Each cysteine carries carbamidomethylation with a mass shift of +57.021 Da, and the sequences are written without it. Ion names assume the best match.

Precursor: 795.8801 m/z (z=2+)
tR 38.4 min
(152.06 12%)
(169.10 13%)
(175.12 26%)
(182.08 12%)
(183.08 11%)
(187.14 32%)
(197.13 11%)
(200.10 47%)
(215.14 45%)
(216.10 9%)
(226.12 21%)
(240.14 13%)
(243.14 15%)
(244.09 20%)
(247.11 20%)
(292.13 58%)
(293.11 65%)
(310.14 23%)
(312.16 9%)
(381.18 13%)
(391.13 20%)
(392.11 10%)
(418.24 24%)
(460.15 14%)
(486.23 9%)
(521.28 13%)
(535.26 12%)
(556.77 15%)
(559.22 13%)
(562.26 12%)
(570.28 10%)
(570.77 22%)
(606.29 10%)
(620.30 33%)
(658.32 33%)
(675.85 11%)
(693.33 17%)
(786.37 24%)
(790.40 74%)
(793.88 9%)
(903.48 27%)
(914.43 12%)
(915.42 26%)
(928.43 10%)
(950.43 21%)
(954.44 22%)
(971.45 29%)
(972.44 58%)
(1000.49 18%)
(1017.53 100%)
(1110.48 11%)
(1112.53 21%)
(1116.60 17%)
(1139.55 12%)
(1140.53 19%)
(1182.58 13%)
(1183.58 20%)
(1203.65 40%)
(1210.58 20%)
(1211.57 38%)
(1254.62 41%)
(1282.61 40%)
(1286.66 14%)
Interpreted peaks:
182.08: y1+ +Y
310.14: y2+ +Q
381.18: y3+ +A
620.30: y6+ +PAA
215.14: b2+ +TI
658.32: b6+
786.37: b7+ +Q
914.43: b8+ +Q
971.45: b9+ +G
486.23: b9++
1139.55: b11+ +PA
570.28: b11++
1210.58: b12+ +A
292.13: y2-H2O+
293.11: y2-NH3+
197.13: b2-H2O+
954.44: b9-NH3+
187.14: a2+
1182.58: a12+
226.12: internal-GPA
240.14: internal-PAA
Sequence: TIGRDDQQGPAAAQY (confidence 0.99)
Elemental formula: C66H103N21O25; Calculated monoisotopic mass: 1589.7434 Da; Precursor mass error: +1.4 ppm; Share of listed intensity explained: 34%; Protein: Leucine/isoleucine/valine transporter subunit, periplasmic-binding component of ABC superfamily (livK1, Q1LKG9); Protein positions: 146-160; Organism: Cupriavidus metallidurans; Observed mass: 1589.746 Da

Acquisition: Sample: Cupriavidus metallidurans CH34. The sample: medium: Tris-buffered mineral salt medium with sodium gluconate. Proteolytic enzyme: trypsin. Spectra were recorded on Orbitrap Exploris 480 using HCD fragmentation.